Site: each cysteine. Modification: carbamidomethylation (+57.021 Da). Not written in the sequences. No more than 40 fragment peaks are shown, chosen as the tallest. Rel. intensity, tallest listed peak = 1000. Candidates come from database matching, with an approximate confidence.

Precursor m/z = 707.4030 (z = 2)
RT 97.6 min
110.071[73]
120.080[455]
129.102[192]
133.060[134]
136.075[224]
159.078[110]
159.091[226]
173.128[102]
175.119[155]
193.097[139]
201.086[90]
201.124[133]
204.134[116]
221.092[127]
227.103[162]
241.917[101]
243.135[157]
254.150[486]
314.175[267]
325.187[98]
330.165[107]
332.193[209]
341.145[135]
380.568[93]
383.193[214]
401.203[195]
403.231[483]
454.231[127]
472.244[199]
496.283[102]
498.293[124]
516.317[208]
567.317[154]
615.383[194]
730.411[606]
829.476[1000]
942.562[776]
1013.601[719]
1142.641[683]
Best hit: ASIEALVDVIAQGK, 99%
Intensity explained: 75% | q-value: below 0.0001 | Organism: Toxoplasma gondii | Stretches of unproven order: A1-S2, G13-K14
Assignments:
* 204.134 = y2
* 332.193 = y3
* 403.231 = y4
* 516.317 = y5
* 615.383 = y6
* 730.411 = y7
* 829.476 = y8
* 942.562 = y9
* 1013.601 = y10
* 1142.641 = y11
* 159.078 = b2
* 401.203 = b4
* 472.244 = b5
* 129.102 = y1-H2O
* 498.293 = y10-H2O 2+
* 254.150 = b3-H2O
* 383.193 = b4-H2O
* 454.231 = b5-H2O
* 567.317 = b6-H2O
* 173.128 = int SI-CO
* 201.086 = int EA
* 201.124 = int SI
* 243.135 = int IE
* 330.165 = int SIE

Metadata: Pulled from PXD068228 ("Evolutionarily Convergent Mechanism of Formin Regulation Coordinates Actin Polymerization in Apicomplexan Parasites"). The sample was taken from Toxoplasma gondii ME49. Experimental condition: strain: ME49; extract: in-gel tryptic digest. The proteins were cleaved with trypsin. MS instrument: Orbitrap Eclipse.